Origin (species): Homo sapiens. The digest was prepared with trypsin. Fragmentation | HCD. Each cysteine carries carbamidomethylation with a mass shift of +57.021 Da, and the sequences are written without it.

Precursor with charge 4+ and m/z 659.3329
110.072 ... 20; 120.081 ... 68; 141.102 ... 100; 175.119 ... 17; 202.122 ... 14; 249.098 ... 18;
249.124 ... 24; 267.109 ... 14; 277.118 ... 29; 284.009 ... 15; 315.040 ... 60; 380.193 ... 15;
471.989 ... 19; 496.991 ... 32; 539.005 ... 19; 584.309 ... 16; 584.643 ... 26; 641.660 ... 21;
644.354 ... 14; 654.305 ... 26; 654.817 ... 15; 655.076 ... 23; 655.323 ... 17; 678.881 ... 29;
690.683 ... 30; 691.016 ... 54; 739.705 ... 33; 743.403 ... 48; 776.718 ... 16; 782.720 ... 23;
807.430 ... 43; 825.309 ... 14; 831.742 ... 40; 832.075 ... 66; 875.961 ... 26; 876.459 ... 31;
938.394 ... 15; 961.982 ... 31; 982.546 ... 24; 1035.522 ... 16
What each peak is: y1 175.119; y5 644.354; y9 982.546; y12++ 678.881; y13++ 743.403; y14++ 807.430; y15++ 875.961; y15+++ 584.309; y17++ 961.982; y17+++ 641.660; y18++ 1035.522; y18+++ 690.683; y19+++ 739.705; y20+++ 782.720; y21+++ 831.742; parent-NH3++++ 655.076; int(FE-CO) 249.124; int(FE) 277.118; imm. H 110.072; imm. F 120.081; y15+++ iso1 584.643; parent-NH3++++ iso1 655.323; y18+++ iso1 691.016; y21+++ iso1 832.075; y15++ iso1 876.459
Interpretation: (+42.01)-VFEFFGDHQEAFRPGAIVSPWR
Chance of being right: 90%
Other candidates: none close
PTMs: acetylation on the N-terminus; Chemical formula: C125H172N32O32; Monoisotopic mass: 2633.2815 Da; Mass error: +7.9 ppm; From protein: Natural cytotoxicity triggering receptor 3 ligand 1 (NCR3LG1, Q68D85); Position in protein: 78-99; Protein's organism: Homo sapiens; Observed mass: 2633.302 Da; Residues whose order the peaks leave open: G6-D7, A11-R13, P14-I17, V18-W21